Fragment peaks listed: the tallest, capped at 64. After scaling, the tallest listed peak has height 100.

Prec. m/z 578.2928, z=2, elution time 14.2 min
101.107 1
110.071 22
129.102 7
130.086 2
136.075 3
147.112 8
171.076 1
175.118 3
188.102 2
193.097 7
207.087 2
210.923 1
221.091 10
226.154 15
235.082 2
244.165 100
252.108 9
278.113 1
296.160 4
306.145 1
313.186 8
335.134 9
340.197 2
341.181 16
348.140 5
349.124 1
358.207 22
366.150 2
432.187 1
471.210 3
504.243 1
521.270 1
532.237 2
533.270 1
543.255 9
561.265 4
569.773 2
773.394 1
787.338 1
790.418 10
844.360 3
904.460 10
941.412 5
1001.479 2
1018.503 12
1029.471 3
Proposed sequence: HNNPNQYLR
Certainty: 0.90
PTMs: none; Mass error: +11.2 ppm; Cleavages seen: 4 of 8; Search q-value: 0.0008; Precursor neutral mass: 1154.571 Da; Residues whose order the peaks leave open: P4-L8
Fragment ions: H immonium (110.07), Y immonium (136.08), y1 (175.12), b2-NH3 (235.08), b2 (252.11), b3-H2O (348.14), b3-NH3 (349.12), b3 (366.15), precursor-NH3(2+) (569.77), y6-NH3 (773.39), y6 (790.42), y7 (904.46), y8-NH3 (1001.48), y8 (1018.50)

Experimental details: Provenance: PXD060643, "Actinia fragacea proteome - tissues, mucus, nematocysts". The sample was obtained from Actinia fragacea. Recorded for this sample: material: nematocysts; extract: SDT buffer protein extract, trypsin digest. The proteins had been digested by trypsin. Tandem mass spectra were obtained on Q Exactive HF.